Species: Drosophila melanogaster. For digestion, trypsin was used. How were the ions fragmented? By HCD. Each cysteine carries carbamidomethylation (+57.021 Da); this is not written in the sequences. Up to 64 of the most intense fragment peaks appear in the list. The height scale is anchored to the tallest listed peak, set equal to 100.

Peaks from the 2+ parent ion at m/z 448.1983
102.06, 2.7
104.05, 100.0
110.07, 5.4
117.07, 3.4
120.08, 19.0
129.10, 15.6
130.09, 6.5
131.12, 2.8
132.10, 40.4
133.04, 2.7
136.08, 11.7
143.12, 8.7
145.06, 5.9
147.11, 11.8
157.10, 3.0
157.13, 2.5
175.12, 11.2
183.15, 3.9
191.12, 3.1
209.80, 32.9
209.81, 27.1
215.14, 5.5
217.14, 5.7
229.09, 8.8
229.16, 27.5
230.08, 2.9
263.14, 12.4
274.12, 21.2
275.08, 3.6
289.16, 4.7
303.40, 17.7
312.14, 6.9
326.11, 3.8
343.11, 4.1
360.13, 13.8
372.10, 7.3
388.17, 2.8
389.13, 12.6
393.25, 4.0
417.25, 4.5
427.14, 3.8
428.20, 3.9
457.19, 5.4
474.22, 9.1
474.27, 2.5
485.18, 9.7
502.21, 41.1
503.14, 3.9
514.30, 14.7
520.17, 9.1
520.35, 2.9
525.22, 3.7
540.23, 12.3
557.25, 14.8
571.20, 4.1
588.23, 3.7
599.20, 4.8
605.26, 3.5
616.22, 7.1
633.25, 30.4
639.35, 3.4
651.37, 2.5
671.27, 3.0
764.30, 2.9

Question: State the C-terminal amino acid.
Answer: Leucine or isoleucine, i.e. L/I.

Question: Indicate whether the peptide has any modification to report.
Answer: Negative.

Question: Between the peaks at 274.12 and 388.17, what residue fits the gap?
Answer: Peak-to-peak difference 114.05; matches asparagine (N), residue mass 114.04.

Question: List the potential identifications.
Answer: LCNNMML, probability 95%

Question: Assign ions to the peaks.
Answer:
104.05,Imm-M
132.10,y1
133.04,Imm-C(cam)
263.14,y2
274.12,b2
360.13,int(NNM)
388.17,b3
389.13,int(CNN)
474.22,a4
485.18,b4-NH3
502.21,b4
520.17,int(CNNM)
605.26,a5
616.22,b5-NH3
633.25,b5
764.30,b6

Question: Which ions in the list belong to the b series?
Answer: b2, b3, b4, b5 and b6.

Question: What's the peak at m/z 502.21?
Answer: The peak at m/z 502.21 comes from b4, that is, the first 4 residues (LCNN), charge 1+.